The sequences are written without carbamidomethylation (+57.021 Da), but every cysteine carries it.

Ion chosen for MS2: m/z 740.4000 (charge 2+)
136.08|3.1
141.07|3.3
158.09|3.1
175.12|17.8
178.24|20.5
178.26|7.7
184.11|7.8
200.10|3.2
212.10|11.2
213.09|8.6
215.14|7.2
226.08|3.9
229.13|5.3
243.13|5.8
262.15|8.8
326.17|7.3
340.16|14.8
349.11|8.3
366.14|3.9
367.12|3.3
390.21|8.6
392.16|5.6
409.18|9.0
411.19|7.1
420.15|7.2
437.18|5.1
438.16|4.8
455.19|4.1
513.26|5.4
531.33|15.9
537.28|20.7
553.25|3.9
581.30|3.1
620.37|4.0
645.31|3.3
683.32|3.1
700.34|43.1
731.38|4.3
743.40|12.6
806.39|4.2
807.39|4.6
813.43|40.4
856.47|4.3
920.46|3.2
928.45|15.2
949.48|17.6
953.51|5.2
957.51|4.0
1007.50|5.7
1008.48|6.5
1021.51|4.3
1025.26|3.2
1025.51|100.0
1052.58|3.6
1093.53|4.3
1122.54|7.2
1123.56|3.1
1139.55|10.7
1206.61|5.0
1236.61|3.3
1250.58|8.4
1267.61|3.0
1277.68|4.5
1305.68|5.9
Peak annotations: 175.12: y1+ +R | 531.33: y5+ | 743.40: y7+ +PD | 620.37: y12++ | 411.19: b4+ | 581.30: b6+ +VA | 949.48: b9+ +RPD | 1093.53: b11+ +GS | 1206.61: b12+ +L | 1305.68: b13+ +V | 158.09: y1-NH3+ | 953.51: y9-NH3+ | 1052.58: y10-NH3+ | 213.09: a2+ | 1277.68: a13+ | 731.38: prec-H2O++
Leading candidate: [-17.0265]-QEVAVARPDGSLVR
How sure: firm
PTMs: cyclisation to pyroglutamate on the N-terminus
Explained intensity: 20%
Cleavages seen: 8 of 13
Protein match: Large ribosomal subunit assembly factor BipA (bipA, Q2RH95)
Residues the ladder does not order: Q1-E2, V3-A4, V5-A6, P8-D9, G10-S11

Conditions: Biological source: Moorella thermoacetica ATCC 39073. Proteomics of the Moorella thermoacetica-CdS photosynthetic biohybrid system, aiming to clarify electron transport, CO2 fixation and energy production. The protease used was trypsin. Note that the data were acquired on Orbitrap Fusion Lumos with HCD fragmentation.